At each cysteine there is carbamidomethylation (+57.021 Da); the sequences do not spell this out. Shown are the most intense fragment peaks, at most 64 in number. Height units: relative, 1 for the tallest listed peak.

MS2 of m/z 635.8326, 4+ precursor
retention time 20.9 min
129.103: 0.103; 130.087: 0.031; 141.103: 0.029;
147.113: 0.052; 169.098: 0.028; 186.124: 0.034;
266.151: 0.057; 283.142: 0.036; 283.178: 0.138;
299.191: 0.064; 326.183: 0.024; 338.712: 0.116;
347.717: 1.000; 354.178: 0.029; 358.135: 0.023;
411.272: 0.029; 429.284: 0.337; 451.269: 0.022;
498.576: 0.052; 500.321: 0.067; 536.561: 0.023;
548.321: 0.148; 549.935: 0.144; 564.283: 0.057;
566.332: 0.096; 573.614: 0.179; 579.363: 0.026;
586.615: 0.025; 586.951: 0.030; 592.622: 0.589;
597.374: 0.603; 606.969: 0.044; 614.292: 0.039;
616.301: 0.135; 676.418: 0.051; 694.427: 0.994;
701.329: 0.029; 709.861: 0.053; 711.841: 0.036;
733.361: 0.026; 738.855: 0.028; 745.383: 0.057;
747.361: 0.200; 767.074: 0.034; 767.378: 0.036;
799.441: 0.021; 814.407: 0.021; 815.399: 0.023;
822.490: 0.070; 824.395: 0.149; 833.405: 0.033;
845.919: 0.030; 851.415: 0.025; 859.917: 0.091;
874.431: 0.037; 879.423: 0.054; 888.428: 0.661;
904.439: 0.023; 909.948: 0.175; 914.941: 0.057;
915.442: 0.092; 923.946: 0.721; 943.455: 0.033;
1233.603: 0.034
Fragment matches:
147.113	y1
429.284	y4
500.321	y5
597.374	y6
299.191	y6++
694.427	y7
347.717	y7++
822.490	y9
799.441	y17++
358.135	b4
614.292	b7
701.329	b8
814.407	b9
943.455	b10
711.841	b14++
747.361	b15++
498.576	b15+++
824.395	b17++
549.935	b17+++
859.917	b18++
573.614	b18+++
888.428	b19++
592.622	b19+++
923.946	b20++
616.301	b20+++
129.103	y1-H2O
130.087	y1-NH3
411.272	y4-H2O
815.399	b17-H2O++
879.423	b19-H2O++
914.941	b20-H2O++
915.442	b20-NH3++
141.103	int(AP-CO)
169.098	int(AP)
186.124	int(GK)
266.151	int(APP)
283.142	int(PGAG)
283.178	int(PGK)
354.178	int(PGAGA)
451.269	int(PAPGK)
548.321	int(PPAPGK)
Peptide candidates:
1. GGQDGKASLEAHRDAPGAGAPPAPGKK	99%
Mods: none
Calculated monoisotopic mass: 2539.2891 Da
Explained intensity: 87%
Source protein: Serine/threonine-protein phosphatase 6 regulatory subunit 2 (PPP6R2, O75170)
Position in protein: 673-699
Protein's organism: Homo sapiens
Order not fixed by the main ion series: G1-D4, G5-A7, A11-D14, P16-G17, P24-K26

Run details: The sample was obtained from Homo sapiens. Digestion protease: trypsin. The experiment used HCD for fragmentation.